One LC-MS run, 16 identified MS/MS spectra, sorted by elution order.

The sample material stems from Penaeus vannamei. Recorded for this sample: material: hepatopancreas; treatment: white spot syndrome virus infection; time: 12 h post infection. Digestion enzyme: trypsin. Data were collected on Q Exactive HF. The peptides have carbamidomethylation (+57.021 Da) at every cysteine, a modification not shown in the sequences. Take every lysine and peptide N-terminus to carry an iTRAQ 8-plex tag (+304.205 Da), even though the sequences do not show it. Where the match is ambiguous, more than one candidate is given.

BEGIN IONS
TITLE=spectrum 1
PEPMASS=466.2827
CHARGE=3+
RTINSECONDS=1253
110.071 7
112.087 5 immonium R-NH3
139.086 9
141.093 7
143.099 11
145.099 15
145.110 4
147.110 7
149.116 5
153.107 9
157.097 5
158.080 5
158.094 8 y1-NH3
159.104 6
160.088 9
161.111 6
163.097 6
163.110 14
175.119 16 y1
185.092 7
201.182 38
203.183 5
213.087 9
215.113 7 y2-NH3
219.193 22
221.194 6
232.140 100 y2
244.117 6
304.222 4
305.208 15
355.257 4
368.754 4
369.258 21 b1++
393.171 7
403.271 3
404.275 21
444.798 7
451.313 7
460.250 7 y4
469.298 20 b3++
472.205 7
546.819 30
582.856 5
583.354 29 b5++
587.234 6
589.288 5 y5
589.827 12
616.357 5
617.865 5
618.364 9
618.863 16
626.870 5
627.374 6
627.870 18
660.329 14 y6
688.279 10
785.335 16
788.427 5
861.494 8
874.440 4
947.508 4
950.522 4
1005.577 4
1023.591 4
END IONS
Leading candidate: KAEIDGR (98%)
Calculated monoisotopic mass: 1395.8295 Da; Error: -2.3 ppm; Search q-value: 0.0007; Measured neutral mass: 1395.826 Da

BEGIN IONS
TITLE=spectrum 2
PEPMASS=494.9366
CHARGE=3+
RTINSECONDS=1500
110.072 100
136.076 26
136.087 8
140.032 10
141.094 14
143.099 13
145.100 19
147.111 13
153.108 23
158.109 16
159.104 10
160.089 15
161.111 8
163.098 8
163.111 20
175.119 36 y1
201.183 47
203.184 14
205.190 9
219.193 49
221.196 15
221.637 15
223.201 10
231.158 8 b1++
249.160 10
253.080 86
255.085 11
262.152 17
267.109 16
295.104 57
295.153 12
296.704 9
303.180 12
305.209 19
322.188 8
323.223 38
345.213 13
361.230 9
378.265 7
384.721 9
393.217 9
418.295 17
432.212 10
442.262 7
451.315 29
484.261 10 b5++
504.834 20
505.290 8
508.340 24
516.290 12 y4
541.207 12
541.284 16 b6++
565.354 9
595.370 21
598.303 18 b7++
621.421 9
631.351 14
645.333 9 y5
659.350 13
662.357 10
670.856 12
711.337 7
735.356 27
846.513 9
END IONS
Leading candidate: RETFENNLR (90%)
Calculated monoisotopic mass: 1481.7893 Da; Error: -0.9 ppm; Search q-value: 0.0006; Protein match: Anoctamin (C7M84_021905, A0A3R7Q385); Measured neutral mass: 1481.788 Da

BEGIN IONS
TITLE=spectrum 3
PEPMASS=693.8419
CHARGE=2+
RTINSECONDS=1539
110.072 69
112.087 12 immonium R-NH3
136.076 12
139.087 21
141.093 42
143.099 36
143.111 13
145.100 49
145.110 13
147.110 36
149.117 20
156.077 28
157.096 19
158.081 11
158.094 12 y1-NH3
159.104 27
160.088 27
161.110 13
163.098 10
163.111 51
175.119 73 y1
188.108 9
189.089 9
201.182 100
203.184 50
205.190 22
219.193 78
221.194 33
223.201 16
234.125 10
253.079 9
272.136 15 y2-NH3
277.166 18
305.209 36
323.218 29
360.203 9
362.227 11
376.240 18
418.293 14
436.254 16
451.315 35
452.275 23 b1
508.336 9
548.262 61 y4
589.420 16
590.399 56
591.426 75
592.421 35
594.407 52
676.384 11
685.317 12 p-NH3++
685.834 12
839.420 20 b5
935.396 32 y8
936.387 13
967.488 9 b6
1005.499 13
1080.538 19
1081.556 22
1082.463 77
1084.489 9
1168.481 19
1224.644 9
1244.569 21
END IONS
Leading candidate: FGNTDQMNR (90%)
Calculated monoisotopic mass: 1385.6665 Da; Error: +2.0 ppm; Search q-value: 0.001; Protein match: Uncharacterized protein (C7M84_020072, A0A3R7QAW0); Measured neutral mass: 1385.669 Da

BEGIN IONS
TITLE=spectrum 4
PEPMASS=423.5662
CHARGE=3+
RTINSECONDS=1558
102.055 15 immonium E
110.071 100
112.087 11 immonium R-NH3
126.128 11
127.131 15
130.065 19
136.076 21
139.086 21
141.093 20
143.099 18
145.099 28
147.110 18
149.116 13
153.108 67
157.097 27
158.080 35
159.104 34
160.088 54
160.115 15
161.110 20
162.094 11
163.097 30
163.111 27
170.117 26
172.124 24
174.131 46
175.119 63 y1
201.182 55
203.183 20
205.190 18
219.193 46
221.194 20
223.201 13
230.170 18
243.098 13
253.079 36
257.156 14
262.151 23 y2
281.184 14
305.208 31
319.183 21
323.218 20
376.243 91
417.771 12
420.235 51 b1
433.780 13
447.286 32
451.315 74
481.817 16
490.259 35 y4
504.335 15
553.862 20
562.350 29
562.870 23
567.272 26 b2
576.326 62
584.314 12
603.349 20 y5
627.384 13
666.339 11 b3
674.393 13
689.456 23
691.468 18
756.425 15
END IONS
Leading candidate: DM(+15.99)VIVESR (90%)
Calculated monoisotopic mass: 1267.6749 Da; Error: +1.5 ppm; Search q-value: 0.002; Measured neutral mass: 1267.677 Da

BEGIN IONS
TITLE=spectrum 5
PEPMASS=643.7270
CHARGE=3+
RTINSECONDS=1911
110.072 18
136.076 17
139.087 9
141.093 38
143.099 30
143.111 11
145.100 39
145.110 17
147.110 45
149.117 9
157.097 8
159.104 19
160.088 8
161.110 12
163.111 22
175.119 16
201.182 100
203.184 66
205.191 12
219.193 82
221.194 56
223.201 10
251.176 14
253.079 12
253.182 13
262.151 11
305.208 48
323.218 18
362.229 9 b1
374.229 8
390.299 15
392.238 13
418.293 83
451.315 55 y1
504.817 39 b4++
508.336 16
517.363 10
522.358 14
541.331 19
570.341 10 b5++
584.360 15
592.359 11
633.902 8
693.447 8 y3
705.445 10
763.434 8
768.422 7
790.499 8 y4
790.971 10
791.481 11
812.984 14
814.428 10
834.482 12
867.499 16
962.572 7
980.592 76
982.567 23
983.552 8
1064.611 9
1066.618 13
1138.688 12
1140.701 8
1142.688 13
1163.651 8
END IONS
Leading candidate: GKVDMPEIK (90%)
Calculated monoisotopic mass: 1928.1533 Da; Error: +3.0 ppm; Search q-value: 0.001; Protein match: Uncharacterized protein (C7M84_008331, A0A3R7QAY8); Measured neutral mass: 1928.159 Da

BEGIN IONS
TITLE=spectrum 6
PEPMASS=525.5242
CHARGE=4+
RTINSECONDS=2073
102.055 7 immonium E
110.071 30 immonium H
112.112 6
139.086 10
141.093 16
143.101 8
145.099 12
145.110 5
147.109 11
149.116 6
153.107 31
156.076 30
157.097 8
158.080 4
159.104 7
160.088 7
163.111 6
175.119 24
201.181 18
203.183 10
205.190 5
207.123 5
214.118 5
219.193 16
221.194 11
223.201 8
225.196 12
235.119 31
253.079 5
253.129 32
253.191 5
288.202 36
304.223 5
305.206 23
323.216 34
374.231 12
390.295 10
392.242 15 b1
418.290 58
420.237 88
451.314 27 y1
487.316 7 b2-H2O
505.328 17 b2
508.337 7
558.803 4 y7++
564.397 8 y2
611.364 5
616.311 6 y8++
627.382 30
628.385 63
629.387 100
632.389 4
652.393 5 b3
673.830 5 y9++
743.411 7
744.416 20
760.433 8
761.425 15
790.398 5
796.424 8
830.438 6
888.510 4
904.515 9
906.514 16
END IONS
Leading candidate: SLFTDDDGNEHLK (90%)
Calculated monoisotopic mass: 2098.0792 Da; Error: -5.5 ppm; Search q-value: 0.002; Measured neutral mass: 2098.068 Da

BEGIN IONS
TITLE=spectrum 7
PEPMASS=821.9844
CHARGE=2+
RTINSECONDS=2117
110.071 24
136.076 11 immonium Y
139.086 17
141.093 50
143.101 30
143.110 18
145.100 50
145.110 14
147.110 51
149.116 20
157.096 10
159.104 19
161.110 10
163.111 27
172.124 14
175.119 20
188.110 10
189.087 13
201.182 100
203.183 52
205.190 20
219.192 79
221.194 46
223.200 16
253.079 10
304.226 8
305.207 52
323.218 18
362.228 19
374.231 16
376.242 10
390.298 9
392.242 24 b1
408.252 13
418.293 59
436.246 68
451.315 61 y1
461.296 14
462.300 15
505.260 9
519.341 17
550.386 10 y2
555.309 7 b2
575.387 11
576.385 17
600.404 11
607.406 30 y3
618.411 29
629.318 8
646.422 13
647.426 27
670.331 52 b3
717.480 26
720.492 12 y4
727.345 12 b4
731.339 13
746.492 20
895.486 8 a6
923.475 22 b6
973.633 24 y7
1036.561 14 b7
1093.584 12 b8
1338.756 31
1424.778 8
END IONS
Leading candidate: SYDGPVIGVK (99%)
Calculated monoisotopic mass: 1641.9551 Da; Error: -0.5 ppm; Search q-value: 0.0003; Protein match: Transgelin (C7M84_003918, A0A423TLY4); Measured neutral mass: 1641.954 Da

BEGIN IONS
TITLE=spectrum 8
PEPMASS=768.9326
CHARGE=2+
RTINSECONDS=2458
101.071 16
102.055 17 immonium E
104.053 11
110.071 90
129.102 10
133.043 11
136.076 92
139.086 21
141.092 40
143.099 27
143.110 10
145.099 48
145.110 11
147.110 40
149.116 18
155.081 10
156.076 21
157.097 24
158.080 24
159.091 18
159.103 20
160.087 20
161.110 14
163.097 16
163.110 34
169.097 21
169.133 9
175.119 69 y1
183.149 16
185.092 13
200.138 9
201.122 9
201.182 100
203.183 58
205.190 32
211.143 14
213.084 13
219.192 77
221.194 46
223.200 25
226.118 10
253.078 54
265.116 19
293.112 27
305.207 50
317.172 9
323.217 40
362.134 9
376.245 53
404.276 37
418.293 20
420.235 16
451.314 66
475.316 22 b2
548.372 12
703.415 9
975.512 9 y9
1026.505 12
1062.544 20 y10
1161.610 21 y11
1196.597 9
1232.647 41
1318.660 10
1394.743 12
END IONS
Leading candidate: AVSAIVSETAER (90%)
Calculated monoisotopic mass: 1535.8462 Da; Error: +2.9 ppm; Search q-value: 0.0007; Protein match: Uncharacterized protein (C7M84_023259, A0A3R7QM83); Measured neutral mass: 1535.851 Da

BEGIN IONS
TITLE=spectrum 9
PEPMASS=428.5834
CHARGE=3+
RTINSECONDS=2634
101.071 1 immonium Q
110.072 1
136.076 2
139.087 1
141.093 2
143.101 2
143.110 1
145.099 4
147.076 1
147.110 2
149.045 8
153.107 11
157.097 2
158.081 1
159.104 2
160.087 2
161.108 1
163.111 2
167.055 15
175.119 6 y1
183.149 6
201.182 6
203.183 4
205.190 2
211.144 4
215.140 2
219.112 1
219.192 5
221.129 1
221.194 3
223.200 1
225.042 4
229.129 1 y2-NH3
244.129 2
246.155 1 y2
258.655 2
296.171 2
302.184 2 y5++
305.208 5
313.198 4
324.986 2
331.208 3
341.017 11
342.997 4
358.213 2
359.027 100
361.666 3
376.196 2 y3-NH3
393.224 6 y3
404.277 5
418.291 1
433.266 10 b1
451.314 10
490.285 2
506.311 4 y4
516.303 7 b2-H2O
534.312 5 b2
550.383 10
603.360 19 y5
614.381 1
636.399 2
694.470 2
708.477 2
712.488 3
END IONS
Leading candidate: QTFPIFAR (99%)
Calculated monoisotopic mass: 1282.7341 Da; Error: -4.4 ppm; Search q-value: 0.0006; Protein match: Alpha glucosidase (C7M84_014136, A0A423SUA5); Measured neutral mass: 1282.728 Da

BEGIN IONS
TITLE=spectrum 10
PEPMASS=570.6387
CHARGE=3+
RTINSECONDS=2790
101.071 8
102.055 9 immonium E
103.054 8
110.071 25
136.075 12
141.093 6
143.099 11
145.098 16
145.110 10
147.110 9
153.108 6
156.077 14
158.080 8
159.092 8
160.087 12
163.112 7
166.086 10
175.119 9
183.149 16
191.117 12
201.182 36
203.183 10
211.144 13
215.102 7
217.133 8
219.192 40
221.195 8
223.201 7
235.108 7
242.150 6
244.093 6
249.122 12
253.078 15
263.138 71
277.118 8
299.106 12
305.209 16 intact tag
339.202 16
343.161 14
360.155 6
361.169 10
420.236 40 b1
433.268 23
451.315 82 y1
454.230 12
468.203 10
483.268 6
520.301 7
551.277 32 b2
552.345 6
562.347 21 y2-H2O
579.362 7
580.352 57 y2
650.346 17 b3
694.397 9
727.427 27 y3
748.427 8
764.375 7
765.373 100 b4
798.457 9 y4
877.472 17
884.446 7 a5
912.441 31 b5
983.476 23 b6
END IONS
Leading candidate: DMVDFAFEK (99%)
Calculated monoisotopic mass: 1708.8956 Da; Error: -0.8 ppm; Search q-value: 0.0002; Protein match: Putative DNA polymerase V-like (C7M84_002136, A0A3R7P9B7); Measured neutral mass: 1708.894 Da

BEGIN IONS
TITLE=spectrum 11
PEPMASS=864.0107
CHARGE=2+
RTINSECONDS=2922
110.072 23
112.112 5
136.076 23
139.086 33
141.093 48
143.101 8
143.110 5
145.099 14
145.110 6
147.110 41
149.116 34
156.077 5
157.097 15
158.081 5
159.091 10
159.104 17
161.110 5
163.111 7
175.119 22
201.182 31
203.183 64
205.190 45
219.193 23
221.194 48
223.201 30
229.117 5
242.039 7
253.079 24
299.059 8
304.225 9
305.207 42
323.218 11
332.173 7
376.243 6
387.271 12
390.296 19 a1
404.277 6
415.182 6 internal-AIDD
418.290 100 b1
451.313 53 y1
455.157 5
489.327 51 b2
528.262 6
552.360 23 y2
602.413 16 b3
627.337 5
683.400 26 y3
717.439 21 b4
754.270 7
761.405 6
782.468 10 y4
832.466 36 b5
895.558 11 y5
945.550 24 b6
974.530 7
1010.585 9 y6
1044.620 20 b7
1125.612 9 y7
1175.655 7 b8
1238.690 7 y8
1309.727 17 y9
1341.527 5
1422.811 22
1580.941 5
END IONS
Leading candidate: IAIDDLVMTK (99%)
Calculated monoisotopic mass: 1726.0160 Da; Error: -5.3 ppm; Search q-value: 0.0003; Protein match: MAM domain-containing protein (C7M84_021446, A0A423S9J4); Measured neutral mass: 1726.007 Da

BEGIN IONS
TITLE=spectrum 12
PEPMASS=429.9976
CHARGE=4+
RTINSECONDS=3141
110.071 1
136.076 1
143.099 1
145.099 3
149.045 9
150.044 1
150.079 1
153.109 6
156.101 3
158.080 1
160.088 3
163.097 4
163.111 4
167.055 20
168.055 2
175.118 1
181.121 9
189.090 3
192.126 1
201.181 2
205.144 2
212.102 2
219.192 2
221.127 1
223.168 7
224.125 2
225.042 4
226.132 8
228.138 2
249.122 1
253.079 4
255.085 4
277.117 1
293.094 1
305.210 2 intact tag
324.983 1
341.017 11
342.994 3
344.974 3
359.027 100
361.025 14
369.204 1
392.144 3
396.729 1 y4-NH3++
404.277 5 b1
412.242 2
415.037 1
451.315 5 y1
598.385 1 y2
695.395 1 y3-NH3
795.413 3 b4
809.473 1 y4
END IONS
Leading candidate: VFEDLPNFK (90%)
Calculated monoisotopic mass: 1715.9708 Da; Error: -5.5 ppm; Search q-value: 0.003; Measured neutral mass: 1715.961 Da

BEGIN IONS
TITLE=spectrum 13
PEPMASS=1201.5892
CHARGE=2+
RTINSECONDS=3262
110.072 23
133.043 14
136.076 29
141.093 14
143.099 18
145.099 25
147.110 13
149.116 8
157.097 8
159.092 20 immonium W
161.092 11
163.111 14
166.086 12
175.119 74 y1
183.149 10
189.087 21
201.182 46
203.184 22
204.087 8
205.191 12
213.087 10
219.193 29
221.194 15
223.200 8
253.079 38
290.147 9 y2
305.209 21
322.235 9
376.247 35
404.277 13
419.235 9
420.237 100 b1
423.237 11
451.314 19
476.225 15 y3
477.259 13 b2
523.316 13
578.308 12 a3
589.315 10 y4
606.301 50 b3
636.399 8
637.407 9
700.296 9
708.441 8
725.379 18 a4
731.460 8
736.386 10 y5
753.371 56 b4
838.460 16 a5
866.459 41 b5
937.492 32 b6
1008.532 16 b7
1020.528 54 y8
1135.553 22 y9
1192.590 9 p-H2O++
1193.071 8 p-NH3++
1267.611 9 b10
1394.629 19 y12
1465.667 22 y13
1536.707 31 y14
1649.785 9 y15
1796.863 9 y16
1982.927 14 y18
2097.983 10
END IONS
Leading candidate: DGEFIAAGSDDGNLFIWDR (99%)
Calculated monoisotopic mass: 2401.1493 Da; Error: +6.0 ppm; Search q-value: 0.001; Protein match: WD and tetratricopeptide repeats protein 1 (C7M84_002015, A0A3R7MCX8); Measured neutral mass: 2401.164 Da

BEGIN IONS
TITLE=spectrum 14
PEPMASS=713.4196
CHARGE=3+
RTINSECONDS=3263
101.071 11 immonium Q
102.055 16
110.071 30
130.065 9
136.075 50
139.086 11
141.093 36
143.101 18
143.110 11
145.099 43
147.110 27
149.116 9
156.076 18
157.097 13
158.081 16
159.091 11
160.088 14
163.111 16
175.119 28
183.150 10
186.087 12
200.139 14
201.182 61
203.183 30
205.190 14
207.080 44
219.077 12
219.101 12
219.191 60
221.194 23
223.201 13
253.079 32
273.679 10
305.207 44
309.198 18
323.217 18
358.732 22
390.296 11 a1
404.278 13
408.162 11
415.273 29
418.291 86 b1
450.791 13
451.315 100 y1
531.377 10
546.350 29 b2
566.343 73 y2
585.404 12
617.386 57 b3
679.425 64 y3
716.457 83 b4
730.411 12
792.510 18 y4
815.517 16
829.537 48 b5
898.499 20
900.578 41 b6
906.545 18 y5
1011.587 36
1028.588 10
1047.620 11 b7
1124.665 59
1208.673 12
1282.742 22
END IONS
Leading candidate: IQAVLAM(+15.99)GQNLIDK (99%)
Calculated monoisotopic mass: 2137.2390 Da; Error: -1.0 ppm; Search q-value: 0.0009; Protein match: Spectrin alpha chain (C7M84_018870, A0A3R7LUE4); Measured neutral mass: 2137.237 Da

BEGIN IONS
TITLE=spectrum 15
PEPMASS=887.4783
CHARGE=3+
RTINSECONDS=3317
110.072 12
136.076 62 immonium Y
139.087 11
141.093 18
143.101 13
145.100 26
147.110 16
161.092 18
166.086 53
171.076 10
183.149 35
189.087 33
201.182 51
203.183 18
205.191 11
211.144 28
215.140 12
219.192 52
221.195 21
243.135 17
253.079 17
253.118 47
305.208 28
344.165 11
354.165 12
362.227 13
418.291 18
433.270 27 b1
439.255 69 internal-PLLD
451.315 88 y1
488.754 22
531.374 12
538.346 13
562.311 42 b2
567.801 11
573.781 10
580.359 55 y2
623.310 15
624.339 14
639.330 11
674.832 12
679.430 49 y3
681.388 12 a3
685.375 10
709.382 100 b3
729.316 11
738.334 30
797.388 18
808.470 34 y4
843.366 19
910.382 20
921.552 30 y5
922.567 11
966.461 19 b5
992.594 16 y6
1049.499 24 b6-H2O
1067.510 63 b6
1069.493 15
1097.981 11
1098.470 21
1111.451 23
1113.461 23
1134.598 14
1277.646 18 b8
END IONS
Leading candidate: QEFPCTPLLDYALEVEK (99%)
Calculated monoisotopic mass: 2659.4029 Da; Error: +3.8 ppm; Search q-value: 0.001; Protein match: ATP citrate synthase (C7M84_016871, A0A3R7PAD7); Measured neutral mass: 2659.413 Da

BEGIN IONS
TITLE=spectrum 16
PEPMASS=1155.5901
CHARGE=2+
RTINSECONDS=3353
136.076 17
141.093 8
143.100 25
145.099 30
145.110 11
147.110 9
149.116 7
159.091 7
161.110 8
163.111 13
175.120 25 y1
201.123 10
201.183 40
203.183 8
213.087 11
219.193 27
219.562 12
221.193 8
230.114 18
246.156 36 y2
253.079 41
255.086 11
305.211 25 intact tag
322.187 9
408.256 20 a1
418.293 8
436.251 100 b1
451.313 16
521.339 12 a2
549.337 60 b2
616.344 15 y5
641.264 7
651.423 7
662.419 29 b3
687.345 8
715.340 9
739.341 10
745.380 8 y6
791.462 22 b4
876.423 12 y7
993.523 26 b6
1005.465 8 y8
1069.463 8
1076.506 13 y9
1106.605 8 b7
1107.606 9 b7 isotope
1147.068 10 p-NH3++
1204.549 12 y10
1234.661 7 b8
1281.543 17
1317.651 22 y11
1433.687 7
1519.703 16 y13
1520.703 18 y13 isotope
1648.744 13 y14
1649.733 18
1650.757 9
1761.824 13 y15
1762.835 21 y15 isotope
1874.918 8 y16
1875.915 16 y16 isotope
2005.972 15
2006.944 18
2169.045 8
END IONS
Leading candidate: MLLESDLQAEMEQLEAR (99%)
Calculated monoisotopic mass: 2309.1550 Da; Error: +4.6 ppm; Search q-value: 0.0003; Measured neutral mass: 2309.166 Da